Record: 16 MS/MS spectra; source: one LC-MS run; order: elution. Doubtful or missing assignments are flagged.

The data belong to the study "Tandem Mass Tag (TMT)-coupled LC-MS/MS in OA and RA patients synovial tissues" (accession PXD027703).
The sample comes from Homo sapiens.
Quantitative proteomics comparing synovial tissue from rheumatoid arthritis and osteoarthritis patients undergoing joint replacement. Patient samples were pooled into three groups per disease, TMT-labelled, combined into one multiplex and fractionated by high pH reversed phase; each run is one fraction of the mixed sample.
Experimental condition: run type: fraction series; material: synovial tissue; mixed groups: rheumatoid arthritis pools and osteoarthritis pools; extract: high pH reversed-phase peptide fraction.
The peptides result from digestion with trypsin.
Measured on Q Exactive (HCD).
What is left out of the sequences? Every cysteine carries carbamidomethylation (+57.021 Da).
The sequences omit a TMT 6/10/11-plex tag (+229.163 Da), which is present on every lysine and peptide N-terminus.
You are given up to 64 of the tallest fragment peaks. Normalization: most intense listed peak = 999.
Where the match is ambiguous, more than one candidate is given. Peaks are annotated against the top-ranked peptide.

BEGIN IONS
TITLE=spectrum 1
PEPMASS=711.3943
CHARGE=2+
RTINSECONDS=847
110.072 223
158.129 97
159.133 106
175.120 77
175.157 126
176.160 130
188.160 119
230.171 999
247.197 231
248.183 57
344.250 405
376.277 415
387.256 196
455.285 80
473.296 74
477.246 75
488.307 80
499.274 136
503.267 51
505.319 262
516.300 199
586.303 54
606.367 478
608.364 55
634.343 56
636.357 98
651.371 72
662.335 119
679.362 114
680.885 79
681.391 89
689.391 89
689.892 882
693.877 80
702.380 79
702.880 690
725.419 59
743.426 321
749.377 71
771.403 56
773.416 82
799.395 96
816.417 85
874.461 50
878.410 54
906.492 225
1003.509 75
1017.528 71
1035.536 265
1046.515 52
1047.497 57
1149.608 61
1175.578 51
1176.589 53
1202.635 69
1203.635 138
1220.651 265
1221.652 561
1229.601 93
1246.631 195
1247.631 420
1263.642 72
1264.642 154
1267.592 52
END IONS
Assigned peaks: 376.277 y1; 505.319 y2; 606.367 y3; 743.426 y4; 906.492 y5; 1035.536 y6; 387.256 b1; 516.300 b2; 679.362 b3; 816.417 b4; 1046.515 b6; 725.419 y4-H2O; 1017.528 y6-H2O; 499.274 b2-NH3; 662.335 b3-NH3; 799.395 b4-NH3; 488.307 a2; 651.371 a3; 702.880 precursor-NH3²⁺; 110.072 imm H; 230.171 whole tag
Top hit: R[Deamidated]EYHTEK
Reliability: 90%
Precursor error: +1.7 ppm
Bond coverage: 6 of 6
From protein: Fibrinogen alpha chain (FGA, P02671)
Species: Homo sapiens

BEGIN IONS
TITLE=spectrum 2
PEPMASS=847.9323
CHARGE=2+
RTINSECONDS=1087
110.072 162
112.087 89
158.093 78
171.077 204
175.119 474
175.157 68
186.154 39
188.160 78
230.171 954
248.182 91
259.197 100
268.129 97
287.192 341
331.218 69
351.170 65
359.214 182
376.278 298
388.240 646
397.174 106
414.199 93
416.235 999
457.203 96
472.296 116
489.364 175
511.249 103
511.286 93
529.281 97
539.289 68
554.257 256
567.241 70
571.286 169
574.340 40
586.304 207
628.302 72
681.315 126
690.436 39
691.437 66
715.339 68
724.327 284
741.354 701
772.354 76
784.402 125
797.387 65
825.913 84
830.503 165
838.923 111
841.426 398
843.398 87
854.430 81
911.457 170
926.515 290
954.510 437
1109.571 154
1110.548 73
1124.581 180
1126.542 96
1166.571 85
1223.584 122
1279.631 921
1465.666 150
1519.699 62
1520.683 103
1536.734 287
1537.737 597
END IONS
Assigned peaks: 175.119 y1; 571.286 y5; 628.302 y6; 741.354 y7; 854.430 y8; 911.457 y9; 1109.571 y11; 1166.571 y12; 1279.631 y13; 287.192 b1; 416.235 b2; 529.281 b3; 586.304 b4; 784.402 b6; 841.426 b7; 954.510 b8; 1124.581 b10; 158.093 y1-NH3; 457.203 y4-NH3; 554.257 y5-NH3; 724.327 y7-NH3; 259.197 a1; 388.240 a2; 926.515 a8; 838.923 precursor-H2O²⁺; 171.077 int(P[Oxidation]G); 268.129 int(P[Oxidation]GP); 397.174 int(EP[Oxidation]GP); 567.241 int(P[Oxidation]GPP[Oxidation]GE); 112.087 imm R-NH3; 230.171 whole tag
Top hit: GEP[Oxidation]GPTGLP[Oxidation]GPP[Oxidation]GER
Reliability: 75%
Also possible: something unlisted (25%)

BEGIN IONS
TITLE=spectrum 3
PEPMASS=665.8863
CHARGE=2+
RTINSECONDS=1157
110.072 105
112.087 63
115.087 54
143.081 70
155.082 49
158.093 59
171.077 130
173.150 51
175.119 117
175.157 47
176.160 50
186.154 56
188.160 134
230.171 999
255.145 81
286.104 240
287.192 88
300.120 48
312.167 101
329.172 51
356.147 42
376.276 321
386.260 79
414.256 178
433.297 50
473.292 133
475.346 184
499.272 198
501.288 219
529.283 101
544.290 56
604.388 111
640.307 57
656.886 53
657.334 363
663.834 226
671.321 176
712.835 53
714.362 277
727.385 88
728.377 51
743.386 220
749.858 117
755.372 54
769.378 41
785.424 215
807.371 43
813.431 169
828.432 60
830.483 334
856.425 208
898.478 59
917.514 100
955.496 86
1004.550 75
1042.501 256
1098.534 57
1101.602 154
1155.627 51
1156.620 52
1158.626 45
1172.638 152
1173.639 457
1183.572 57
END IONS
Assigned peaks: 376.276 y1; 475.346 y2; 604.388 y3; 830.483 y5; 917.514 y6; 1004.550 y7; 414.256 b2; 501.288 b3; 727.385 b5; 856.425 b6; 955.496 b7; 386.260 a2; 473.292 a3; 828.432 a6; 656.886 precursor-H2O²⁺; 356.147 int(PEE); 230.171 whole tag
Top hit: PSSPEEVK
Reliability: 99%
Precursor error: +2.6 ppm
Bond coverage: 6 of 7
From protein: Collagen alpha-1(XIV) chain (COL14A1, Q05707)
Species: Homo sapiens

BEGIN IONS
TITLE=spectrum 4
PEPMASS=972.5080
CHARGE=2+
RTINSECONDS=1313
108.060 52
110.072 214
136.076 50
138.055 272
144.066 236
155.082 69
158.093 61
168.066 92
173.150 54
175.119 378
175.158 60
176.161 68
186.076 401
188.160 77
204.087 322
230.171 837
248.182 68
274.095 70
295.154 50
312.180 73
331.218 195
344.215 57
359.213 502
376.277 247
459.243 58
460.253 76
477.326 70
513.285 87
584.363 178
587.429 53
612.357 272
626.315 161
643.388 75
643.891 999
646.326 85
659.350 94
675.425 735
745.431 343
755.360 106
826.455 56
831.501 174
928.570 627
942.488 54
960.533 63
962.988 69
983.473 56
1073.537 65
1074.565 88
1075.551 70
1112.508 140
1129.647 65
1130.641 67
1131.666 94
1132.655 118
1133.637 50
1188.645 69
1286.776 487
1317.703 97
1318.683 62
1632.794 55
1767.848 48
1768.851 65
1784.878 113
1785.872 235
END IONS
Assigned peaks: 175.119 y1; 312.180 y2; 626.315 y4; 755.360 y5; 983.473 y7; 1112.508 y8; 587.429 b1; 831.501 b3; 960.533 b4; 1188.645 b6; 1317.703 b7; 659.350 b7²⁺; 158.093 y1-NH3; 295.154 y2-NH3; 962.988 precursor-H2O²⁺; 110.072 imm H; 230.171 whole tag
Top hit: KEDEVEEWQHR picked at isotope +1
Reliability: 99%
Bond coverage: 7 of 10
From protein: Ezrin (EZR, P15311)
Species: Homo sapiens

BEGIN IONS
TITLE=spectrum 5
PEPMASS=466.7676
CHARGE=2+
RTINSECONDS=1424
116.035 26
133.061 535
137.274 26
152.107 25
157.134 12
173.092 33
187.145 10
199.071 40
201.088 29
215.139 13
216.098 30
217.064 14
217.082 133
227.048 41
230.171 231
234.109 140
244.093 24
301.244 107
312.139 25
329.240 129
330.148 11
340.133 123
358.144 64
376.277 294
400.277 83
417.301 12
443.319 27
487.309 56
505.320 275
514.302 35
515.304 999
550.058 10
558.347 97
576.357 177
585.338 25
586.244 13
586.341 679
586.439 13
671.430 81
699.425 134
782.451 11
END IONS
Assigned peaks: 133.061 y1; 234.109 y2; 329.240 b1; 400.277 b2; 515.304 b3; 586.341 b4; 699.425 b5; 116.035 y1-NH3; 216.098 y2-H2O; 217.082 y2-NH3; 301.244 a1; 487.309 a3; 558.347 a4; 671.430 a5; 187.145 int(LT-CO); 215.139 int(LT); 230.171 whole tag
Top hit: VADALTN
Reliability: 99%
Precursor error: +3.1 ppm
Bond coverage: 6 of 6
From protein: Hemoglobin subunit alpha (HBA1, P69905)
Species: Homo sapiens

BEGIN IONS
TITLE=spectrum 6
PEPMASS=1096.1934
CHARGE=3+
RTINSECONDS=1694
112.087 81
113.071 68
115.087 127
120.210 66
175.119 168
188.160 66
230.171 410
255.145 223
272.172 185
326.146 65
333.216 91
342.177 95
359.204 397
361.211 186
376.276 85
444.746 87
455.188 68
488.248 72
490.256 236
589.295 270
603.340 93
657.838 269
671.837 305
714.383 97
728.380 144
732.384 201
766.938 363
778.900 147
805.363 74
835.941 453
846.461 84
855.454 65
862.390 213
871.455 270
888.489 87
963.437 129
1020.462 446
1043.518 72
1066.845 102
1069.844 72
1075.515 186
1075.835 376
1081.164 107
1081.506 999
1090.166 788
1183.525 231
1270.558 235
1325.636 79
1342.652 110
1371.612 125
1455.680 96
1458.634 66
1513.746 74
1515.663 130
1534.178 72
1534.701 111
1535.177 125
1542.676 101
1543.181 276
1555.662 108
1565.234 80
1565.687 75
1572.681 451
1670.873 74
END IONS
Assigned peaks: 175.119 y1; 272.172 y2; 359.204 y3; 488.248 y4; 589.295 y5; 805.363 y7; 862.390 y8; 963.437 y9; 1020.462 y10; 1183.525 y11; 1270.558 y12; 1371.612 y13; 1458.634 y14; 1515.663 y15; 1572.681 y16; 361.211 b1; 490.256 b2; 603.340 b3; 732.384 b4; 888.489 b5; 444.746 b5²⁺; 1342.652 b10; 671.837 b10²⁺; 728.380 b11²⁺; 778.900 b12²⁺; 255.145 y2-NH3; 342.177 y3-NH3; 1555.662 y16-NH3; 871.455 b5-NH3; 1325.636 b10-NH3; 333.216 a1; 326.146 int(PGGN); 455.188 int(PGGNE); 112.087 imm R-NH3; 230.171 whole tag
Top hit: MELERPGGNEITRGGSTSYGTGSETESPR picked at isotope +2
Reliability: 99%
Bond coverage: 23 of 28
From protein: Fibrinogen alpha chain (FGA, P02671)
Species: Homo sapiens

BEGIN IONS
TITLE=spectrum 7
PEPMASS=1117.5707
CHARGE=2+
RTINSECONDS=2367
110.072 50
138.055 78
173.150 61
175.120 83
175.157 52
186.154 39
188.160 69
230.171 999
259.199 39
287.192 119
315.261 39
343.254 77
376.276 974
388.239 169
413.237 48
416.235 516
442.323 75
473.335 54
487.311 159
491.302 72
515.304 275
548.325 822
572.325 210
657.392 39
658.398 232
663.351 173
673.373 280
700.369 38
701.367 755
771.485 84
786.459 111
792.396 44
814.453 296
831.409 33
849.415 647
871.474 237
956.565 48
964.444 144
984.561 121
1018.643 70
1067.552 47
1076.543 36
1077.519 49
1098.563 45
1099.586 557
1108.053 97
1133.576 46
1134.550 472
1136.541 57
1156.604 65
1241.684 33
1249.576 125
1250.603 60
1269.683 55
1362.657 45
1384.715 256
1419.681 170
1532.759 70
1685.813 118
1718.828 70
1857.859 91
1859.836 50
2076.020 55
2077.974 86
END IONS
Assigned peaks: 376.276 y1; 491.302 y2; 548.325 y3; 663.351 y4; 792.396 y5; 849.415 y6; 964.444 y7; 1077.519 y8; 1134.550 y9; 1249.576 y10; 1362.657 y11; 1419.681 y12; 1532.759 y13; 831.409 y14²⁺; 1718.828 y15; 287.192 b1; 416.235 b2; 515.304 b3; 572.325 b4; 701.367 b5; 814.453 b6; 871.474 b7; 984.561 b8; 1099.586 b9; 1156.604 b10; 1269.683 b11; 1384.715 b12; 1685.813 b15; 1857.859 b17; 259.199 a1; 388.239 a2; 487.311 a3; 673.373 a5; 786.459 a6; 956.565 a8; 1108.053 precursor-H2O²⁺; 413.237 int(EIGL); 230.171 whole tag
Top hit: GEVGEIGLDGLDGEDGDK picked at isotope +1
Reliability: 99%
Bond coverage: 17 of 17
From protein: Collagen alpha-3(VI) chain (COL6A3, P12111)
Species: Homo sapiens

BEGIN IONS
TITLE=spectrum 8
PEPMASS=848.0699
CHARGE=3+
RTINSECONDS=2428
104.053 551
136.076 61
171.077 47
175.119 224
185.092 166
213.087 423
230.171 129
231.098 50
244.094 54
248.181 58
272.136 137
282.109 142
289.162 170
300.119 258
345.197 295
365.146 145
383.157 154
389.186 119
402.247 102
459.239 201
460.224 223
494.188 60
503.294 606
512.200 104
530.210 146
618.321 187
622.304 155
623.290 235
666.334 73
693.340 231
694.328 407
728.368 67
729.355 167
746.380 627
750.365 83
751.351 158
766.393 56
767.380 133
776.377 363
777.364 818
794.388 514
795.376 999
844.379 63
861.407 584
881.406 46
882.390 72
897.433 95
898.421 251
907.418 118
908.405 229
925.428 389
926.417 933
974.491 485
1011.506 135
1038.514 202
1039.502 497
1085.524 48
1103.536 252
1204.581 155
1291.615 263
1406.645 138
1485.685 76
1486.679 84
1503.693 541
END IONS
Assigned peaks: 175.119 y1; 289.162 y2; 402.247 y3; 503.294 y4; 618.321 y5; 746.380 y6; 861.407 y7; 974.491 y8; 1103.536 y9; 1204.581 y10; 1291.615 y11; 1406.645 y12; 1503.693 y13; 459.239 b2; 622.304 b3; 693.340 b4; 794.388 b5; 925.428 b6; 1038.514 b7; 272.136 y2-NH3; 728.368 y6-H2O; 729.355 y6-NH3; 844.379 y7-NH3; 1085.524 y9-H2O; 1485.685 y13-H2O; 1486.679 y13-NH3; 776.377 b5-H2O; 777.364 b5-NH3; 907.418 b6-H2O; 908.405 b6-NH3; 766.393 a5; 897.433 a6; 185.092 int(PD-CO); 213.087 int(PD); 231.098 int(TE); 244.094 int(DQ); 282.109 int(PDS-H2O); 300.119 int(PDS); 530.210 int(PDSTE); 104.053 imm M; 136.076 imm Y; 230.171 whole tag
Top hit: NDYATMLPDSTEIDQDTINR picked at isotope +1
Reliability: 75%
Also possible: N[Deamidated]DYATMLPDSTEIDQDTINR (15%)
The 1 Da shift has two readings: isotope or deamidation.
From protein: Collagen alpha-2(VI) chain (COL6A2, P12110)
Species: Homo sapiens

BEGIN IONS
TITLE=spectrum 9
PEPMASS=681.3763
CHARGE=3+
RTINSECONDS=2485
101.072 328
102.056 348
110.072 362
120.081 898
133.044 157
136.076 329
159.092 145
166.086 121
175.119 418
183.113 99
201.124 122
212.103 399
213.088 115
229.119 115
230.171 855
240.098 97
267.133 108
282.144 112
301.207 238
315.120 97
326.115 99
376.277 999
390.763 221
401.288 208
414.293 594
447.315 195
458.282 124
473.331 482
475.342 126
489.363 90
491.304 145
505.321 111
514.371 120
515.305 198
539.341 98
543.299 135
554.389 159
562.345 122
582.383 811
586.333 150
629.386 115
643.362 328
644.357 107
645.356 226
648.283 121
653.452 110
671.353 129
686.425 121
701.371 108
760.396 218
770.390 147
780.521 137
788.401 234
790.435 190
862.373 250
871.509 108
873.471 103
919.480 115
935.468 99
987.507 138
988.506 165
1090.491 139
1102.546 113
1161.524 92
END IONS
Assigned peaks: 175.119 y1; 401.288 y3; 514.371 y4; 686.425 y6; 543.299 b3; 671.353 b4; 515.305 a3; 643.362 a4; 101.072 imm Q; 102.056 imm E; 230.171 whole tag
Top hit: SPEQQETVLDGN[Deamidated]LIIR
Reliability: 40%
Also possible: SPEQQETVLDGNLIIR picked at isotope +1 (15%); something unlisted (45%)
The 1 Da shift has two readings: isotope or deamidation.

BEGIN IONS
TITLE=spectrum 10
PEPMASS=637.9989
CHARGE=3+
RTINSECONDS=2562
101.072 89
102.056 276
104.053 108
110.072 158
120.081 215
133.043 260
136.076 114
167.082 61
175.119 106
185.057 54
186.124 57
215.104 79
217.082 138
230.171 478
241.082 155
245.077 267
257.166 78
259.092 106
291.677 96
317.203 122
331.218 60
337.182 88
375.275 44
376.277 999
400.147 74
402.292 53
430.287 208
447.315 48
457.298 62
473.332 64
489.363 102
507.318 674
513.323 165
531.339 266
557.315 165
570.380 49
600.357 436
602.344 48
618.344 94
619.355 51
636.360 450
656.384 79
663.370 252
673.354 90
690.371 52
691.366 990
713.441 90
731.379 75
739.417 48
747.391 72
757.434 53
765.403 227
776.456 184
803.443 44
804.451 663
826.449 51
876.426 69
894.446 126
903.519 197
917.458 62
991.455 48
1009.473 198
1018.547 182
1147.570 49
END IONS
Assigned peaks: 376.277 y1; 507.318 y2; 636.360 y3; 765.403 y4; 894.446 y5; 1009.473 y6; 317.203 b1; 430.287 b2; 531.339 b3; 691.366 b4; 804.451 b5; 903.519 b6; 1018.547 b7; 618.344 y3-H2O; 747.391 y4-H2O; 991.455 y6-H2O; 513.323 b3-H2O; 673.354 b4-H2O; 402.292 a2; 663.370 a4; 776.456 a5; 215.104 int(VD); 217.082 int(DE-CO); 241.082 int(EE-H2O); 245.077 int(DE); 259.092 int(EE); 102.056 imm E; 104.053 imm M; 133.043 imm C(cam); 230.171 whole tag
Top hit: SITCLVDEEEMK
Reliability: 99%
Precursor error: +0.7 ppm
Bond coverage: 11 of 11
From protein: Inter-alpha-trypsin inhibitor heavy chain H1 (ITIH1, P19827)
Species: Homo sapiens

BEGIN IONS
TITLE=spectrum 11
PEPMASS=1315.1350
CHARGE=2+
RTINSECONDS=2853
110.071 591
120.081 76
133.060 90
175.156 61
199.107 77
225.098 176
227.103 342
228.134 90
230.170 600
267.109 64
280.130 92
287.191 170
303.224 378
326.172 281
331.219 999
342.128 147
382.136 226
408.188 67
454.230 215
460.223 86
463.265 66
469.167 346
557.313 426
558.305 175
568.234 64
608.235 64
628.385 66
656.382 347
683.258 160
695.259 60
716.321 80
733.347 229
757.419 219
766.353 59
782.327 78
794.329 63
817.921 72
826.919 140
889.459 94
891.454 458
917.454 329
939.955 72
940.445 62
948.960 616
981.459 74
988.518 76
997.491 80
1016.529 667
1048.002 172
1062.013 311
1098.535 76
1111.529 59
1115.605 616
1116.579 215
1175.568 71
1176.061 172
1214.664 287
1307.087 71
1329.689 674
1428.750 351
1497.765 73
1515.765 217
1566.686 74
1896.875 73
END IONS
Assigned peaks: 133.060 y1; 280.130 y2; 408.188 y3; 733.347 y6; 331.219 b1; 557.313 b3; 656.382 b4; 757.419 b5; 917.454 b6; 1016.529 b7; 1115.605 b8; 1214.664 b9; 1329.689 b10; 1428.750 b11; 1515.765 b12; 826.919 b13²⁺; 891.454 b14²⁺; 948.960 b15²⁺; 997.491 b16²⁺; 1062.013 b17²⁺; 1111.529 b18²⁺; 1175.568 b19²⁺; 716.321 y6-NH3; 1497.765 b12-H2O; 817.921 b13-H2O²⁺; 939.955 b15-H2O²⁺; 303.224 a1; 628.385 a4; 889.459 a6; 199.107 int(PE-CO); 225.098 int(SH); 227.103 int(PE); 228.134 int(VQ); 267.109 int(HE); 326.172 int(PEV); 342.128 int(EDP); 382.136 int(HED); 454.230 int(PEVQ); 460.223 int(VTCV); 469.167 int(SHED); 110.071 imm H; 120.081 imm F; 230.170 whole tag; 1176.061 b19²⁺ iso1
Top hit: TPEVTCVVVDVSHEDPEVQFN
Reliability: 99%
Precursor error: -1.0 ppm
Bond coverage: 19 of 20
From protein: Immunoglobulin heavy constant gamma 2 (IGHG2, P01859)
Species: Homo sapiens

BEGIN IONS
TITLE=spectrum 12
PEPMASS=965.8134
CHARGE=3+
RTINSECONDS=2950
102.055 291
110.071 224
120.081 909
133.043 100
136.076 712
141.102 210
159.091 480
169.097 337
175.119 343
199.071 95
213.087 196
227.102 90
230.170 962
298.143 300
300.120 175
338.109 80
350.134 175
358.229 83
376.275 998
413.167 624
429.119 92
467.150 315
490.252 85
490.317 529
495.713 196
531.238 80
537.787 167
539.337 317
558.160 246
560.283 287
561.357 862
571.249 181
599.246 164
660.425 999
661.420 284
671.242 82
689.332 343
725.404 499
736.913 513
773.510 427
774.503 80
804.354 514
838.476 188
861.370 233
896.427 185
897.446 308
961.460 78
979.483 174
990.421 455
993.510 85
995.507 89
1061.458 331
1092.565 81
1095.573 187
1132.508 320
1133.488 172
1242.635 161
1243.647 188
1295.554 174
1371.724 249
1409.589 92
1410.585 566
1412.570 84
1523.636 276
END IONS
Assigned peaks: 376.275 y1; 490.317 y2; 561.357 y3; 660.425 y4; 773.510 y5; 1371.724 y10; 358.229 b1; 560.283 b3; 689.332 b4; 804.354 b5; 861.370 b6; 990.421 b7; 1061.458 b8; 1132.508 b9; 1295.554 b10; 1410.585 b11; 141.102 int(PA-CO); 169.097 int(PA); 350.134 int(AYD); 413.167 int(PAED); 599.246 int(PAEDW); 102.055 imm E; 136.076 imm Y; 159.091 imm W; 230.170 whole tag
Top hit: QSDEN[Deamidated]GEAAYDLPAEDWIVANK picked at isotope +1
Reliability: 90%
Bond coverage: 16 of 21
From protein: Myosin-binding protein C, slow-type (MYBPC1, Q00872)
Species: Homo sapiens

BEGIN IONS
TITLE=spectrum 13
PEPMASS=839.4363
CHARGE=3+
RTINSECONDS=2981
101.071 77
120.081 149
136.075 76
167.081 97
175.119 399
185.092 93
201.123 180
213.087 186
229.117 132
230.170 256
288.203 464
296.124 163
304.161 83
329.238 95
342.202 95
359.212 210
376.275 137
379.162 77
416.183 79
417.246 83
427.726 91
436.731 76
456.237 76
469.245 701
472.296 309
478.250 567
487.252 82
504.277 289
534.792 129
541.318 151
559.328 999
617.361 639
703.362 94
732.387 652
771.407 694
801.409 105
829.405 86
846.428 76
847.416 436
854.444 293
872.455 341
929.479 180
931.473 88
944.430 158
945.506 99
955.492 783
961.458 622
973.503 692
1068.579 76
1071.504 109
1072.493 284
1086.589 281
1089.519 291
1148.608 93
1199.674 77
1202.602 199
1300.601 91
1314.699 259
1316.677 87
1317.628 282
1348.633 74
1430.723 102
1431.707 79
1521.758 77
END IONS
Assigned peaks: 175.119 y1; 288.203 y2; 417.246 y3; 504.277 y4; 617.361 y5; 732.387 y6; 847.416 y7; 961.458 y8; 1089.519 y9; 1202.602 y10; 1317.628 y11; 1430.723 y12; 359.212 b1; 472.296 b2; 559.328 b3; 771.407 b5; 872.455 b6; 973.503 b7; 1086.589 b8; 1199.674 b9; 1314.699 b10; 487.252 y4-NH3; 829.405 y7-H2O; 944.430 y8-NH3; 1071.504 y9-H2O; 1072.493 y9-NH3; 1300.601 y11-NH3; 541.318 b3-H2O; 854.444 b6-H2O; 955.492 b7-H2O; 1068.579 b8-H2O; 945.506 a7; 167.081 int(SP-H2O); 185.092 int(SP); 201.123 int(IS); 213.087 int(PD); 229.117 int(LD); 342.202 int(LLD); 101.071 imm Q; 230.170 whole tag
Top hit: EISPDTTLLDLQNN[Deamidated]DISELR
Reliability: 80%
Also possible: EISPDTTLLDLQN[Deamidated]NDISELR (15%)
Positional isomers that this scan does not fully resolve.
From protein: Biglycan (BGN, P21810)
Species: Homo sapiens

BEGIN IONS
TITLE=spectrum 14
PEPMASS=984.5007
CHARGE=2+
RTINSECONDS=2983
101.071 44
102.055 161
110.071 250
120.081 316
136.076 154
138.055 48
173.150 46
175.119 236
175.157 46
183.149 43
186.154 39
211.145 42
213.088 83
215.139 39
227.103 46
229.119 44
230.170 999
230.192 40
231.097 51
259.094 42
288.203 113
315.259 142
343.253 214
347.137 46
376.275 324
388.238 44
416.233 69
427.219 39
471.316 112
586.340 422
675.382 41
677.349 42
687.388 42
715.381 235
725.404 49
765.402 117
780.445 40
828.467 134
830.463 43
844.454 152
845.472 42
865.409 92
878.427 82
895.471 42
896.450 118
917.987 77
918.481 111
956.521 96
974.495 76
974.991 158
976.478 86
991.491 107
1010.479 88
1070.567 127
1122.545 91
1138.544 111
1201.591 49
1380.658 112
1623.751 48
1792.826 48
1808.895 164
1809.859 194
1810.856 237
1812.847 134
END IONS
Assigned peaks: 175.119 y1; 288.203 y2; 976.478 y8; 416.233 b2; 878.427 b7; 1122.545 b9; 388.238 a2; 974.991 precursor-H2O²⁺; 102.055 imm E; 136.076 imm Y; 230.170 whole tag
Top hit: GEYGNAGIMAEVEELR picked at isotope +1
Reliability: 80%
Also possible: something unlisted (20%)

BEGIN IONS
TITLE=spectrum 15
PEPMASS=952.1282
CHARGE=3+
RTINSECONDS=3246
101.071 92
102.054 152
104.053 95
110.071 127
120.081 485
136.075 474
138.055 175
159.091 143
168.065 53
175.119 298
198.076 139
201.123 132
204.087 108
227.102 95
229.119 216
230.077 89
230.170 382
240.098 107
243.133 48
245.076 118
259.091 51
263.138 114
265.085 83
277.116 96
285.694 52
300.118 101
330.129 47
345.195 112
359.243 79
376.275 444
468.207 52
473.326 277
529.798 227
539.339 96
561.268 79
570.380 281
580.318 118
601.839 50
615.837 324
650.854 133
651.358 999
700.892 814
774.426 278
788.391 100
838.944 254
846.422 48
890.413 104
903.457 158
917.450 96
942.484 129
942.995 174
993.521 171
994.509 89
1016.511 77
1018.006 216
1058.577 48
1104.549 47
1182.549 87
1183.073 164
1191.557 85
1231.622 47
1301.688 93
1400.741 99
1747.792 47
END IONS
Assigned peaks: 265.085 y2; 345.195 b1; 1058.577 b6; 529.798 b6²⁺; 580.318 b7²⁺; 615.837 b8²⁺; 1301.688 b9; 651.358 b9²⁺; 700.892 b10²⁺; 774.426 b11²⁺; 838.944 b12²⁺; 903.457 b13²⁺; 1018.006 b16²⁺; 1182.549 b19²⁺; 201.123 int(DL-CO); 229.119 int(DL); 230.077 int(GGD); 259.091 int(EE); 277.116 int(FE); 330.129 int(DVD); 102.054 imm E; 104.053 imm M; 120.081 imm F; 230.170 whole tag
Top hit: DKPSGDTAAVFEEGGDVDDLLDM
Reliability: 99%
Precursor error: -0.1 ppm
Bond coverage: 12 of 22
From protein: X-ray repair cross-complementing protein 5 (XRCC5, P13010)
Species: Homo sapiens

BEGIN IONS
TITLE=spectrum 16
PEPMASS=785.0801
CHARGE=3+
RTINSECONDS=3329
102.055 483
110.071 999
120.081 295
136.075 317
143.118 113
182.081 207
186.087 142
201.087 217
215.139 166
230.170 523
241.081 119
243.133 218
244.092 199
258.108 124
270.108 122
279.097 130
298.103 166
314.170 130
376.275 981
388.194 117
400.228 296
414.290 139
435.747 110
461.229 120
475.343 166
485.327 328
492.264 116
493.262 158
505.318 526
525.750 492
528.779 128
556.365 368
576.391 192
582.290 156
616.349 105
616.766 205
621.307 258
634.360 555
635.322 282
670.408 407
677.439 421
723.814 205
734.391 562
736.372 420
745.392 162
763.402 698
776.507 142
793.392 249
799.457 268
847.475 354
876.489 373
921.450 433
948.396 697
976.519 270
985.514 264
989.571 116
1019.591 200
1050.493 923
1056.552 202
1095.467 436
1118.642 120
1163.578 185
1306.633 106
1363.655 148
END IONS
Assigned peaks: 376.275 y1; 505.318 y2; 634.360 y3; 763.402 y4; 876.489 y5; 989.571 y6; 635.322 b3; 736.372 b4; 793.392 b5; 921.450 b6; 1050.493 b7; 1163.578 b8; 1363.655 b10; 616.349 y3-H2O; 745.392 y4-H2O; 314.170 int(ELA); 102.055 imm E; 120.081 imm F; 230.170 whole tag
Top hit: FEETGQELAELLEEEK picked at isotope +1
Reliability: 99%
Bond coverage: 12 of 15
From protein: ADP-ribosylation factor-like protein 3 (ARL3, P36405)
Species: Homo sapiens